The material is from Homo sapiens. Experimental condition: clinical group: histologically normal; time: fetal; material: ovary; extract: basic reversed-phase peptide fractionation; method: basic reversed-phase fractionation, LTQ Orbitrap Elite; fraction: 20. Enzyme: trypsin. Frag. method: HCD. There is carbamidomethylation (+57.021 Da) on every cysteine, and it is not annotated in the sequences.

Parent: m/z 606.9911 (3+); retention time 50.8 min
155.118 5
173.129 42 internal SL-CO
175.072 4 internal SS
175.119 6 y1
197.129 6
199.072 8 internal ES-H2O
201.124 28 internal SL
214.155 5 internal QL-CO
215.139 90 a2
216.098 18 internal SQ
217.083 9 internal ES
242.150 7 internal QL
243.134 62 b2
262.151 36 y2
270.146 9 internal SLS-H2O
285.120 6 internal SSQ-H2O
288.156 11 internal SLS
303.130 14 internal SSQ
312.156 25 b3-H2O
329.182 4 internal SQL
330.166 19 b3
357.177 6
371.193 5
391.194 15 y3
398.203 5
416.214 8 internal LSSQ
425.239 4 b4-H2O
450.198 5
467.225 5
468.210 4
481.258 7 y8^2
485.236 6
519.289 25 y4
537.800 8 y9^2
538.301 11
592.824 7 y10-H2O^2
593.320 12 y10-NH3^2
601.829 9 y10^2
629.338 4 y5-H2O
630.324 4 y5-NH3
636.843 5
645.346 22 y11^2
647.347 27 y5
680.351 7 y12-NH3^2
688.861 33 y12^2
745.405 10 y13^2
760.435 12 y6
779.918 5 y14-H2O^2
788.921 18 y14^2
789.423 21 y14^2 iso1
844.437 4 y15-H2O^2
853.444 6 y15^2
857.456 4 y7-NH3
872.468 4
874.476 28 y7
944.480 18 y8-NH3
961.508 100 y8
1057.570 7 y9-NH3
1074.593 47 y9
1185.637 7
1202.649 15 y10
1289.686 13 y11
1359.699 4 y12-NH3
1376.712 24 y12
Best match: IESLSSQLSNLQKESR, probability 0.99
Modifications: none
Formula: C75H131N23O29
Monoisotopic mass: 1817.9483 Da
Mass error: +1.7 ppm
Intensity explained: 93%
Species: Homo sapiens
Stretches of unproven order: none